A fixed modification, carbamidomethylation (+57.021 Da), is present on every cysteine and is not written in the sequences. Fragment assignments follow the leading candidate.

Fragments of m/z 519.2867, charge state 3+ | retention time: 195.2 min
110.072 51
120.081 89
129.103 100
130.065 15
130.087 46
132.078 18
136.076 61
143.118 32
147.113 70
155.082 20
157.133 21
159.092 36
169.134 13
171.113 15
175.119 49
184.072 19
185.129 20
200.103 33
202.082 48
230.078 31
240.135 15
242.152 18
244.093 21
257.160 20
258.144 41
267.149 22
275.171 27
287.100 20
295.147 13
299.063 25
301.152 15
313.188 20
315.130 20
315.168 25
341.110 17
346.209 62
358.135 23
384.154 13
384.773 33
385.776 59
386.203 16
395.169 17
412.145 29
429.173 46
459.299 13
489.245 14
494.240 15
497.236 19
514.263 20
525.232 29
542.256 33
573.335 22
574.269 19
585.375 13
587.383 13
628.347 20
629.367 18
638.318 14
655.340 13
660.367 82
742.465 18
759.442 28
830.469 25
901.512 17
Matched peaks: 129.10 [y1-H2O]; 660.37 [y6]; 147.11 [y1]; 346.21 [y3]; 202.08 [a2]; 429.17 [b5]; 130.09 [y1-NH3]; 258.14 [y2-NH3]; 542.26 [b6]; 200.10 [internal GAA]; 230.08 [b2]; 412.15 [b5-NH3]; 525.23 [b6-NH3]; 759.44 [y7]; 275.17 [y2]; 830.47 [y8]; 315.17 [internal SNI]; 358.14 [b4]; 573.34 [y5]; 244.09 [internal DGA]; 514.26 [a6]; 287.10 [b3]; 257.16 [y2-H2O]; 315.13 [internal DGAA]; 313.19 [internal IAQ]; 242.15 [internal AAV]; 341.11 [b4-NH3]; 901.51 [y9]; 386.20 [internal SNIA]; 301.15 [internal VSN]; 638.32 [b7-NH3]; 655.34 [b7]
Hits: {"NDGAAILAAVSNIAQK": "very high"}
PTMs: none
Theoretical neutral mass: 1554.8366 Da
Error: +1.1 ppm
Explained intensity: 56%
Cleavages seen: 13 of 15
Residues the ladder does not order: N1-D2, N12-I13

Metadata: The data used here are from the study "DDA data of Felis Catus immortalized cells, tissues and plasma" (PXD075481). Sample from Felis catus. Conditions of this sample: material: brain tissue; health: healthy. Enzyme: trypsin. Instrument and fragmentation method: Q Exactive HF, HCD.